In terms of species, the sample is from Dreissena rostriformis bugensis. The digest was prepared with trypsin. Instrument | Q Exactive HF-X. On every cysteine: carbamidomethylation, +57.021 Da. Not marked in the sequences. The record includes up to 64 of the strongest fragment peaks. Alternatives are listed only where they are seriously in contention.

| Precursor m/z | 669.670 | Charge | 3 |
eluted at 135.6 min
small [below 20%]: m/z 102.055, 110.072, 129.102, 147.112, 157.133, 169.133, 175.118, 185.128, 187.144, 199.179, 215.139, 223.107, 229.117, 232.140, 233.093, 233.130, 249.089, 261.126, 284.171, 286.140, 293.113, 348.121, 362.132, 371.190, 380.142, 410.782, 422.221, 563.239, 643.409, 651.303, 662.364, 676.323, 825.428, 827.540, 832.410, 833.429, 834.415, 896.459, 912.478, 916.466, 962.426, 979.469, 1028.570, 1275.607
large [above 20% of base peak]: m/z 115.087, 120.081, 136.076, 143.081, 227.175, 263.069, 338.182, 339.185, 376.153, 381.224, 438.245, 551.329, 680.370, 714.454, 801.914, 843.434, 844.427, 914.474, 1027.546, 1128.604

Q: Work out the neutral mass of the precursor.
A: 2005.988 Da. Working: subtract the proton mass 1.00728 from the m/z, then multiply by 3.

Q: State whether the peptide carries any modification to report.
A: Reportable modification: yes; oxidation on M5 and oxidation on M8.

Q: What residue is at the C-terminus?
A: That is lysine (K).

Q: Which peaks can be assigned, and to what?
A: 102.055 imm(E) | 110.072 imm(H) | 115.087 a2 | 129.102 y1-H2O | 136.076 imm(Y) | 143.081 b2 | 147.112 y1 | 157.133 AL-CO internal | 185.128 AL internal | 187.144 LT-CO internal | 215.139 LT internal | 229.117 LD internal | 233.130 M[Oxidation]L-CO internal | 249.089 TM[Oxidation] internal | 261.126 M[Oxidation]L internal | 263.069 DM[Oxidation] internal | 284.171 y2 | 293.113 YE internal | 371.190 b4 | 376.153 LDM[Oxidation] internal | 381.224 y3 | 422.221 y7^2 | 438.245 y4 | 551.329 y5 | 662.364 y6-H2O | 680.370 y6 | 825.428 y7-H2O | 843.434 y7 | 896.459 y8-H2O | 914.474 y8 | 962.426 b9-H2O | 1027.546 y9 | 1128.604 y10

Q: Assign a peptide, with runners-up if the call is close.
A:
#1 AALDM[Oxidation]LTM[Oxidation]TLAYELGPHK - 99%

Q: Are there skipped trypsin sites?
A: Missed sites: 0.

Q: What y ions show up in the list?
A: y1, y2, y3, y4, y5, y6, y7, y8, y9 and y10.

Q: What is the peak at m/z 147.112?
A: The annotation at m/z 147.112 is y1, which stands for the last residue (K), charge 1+.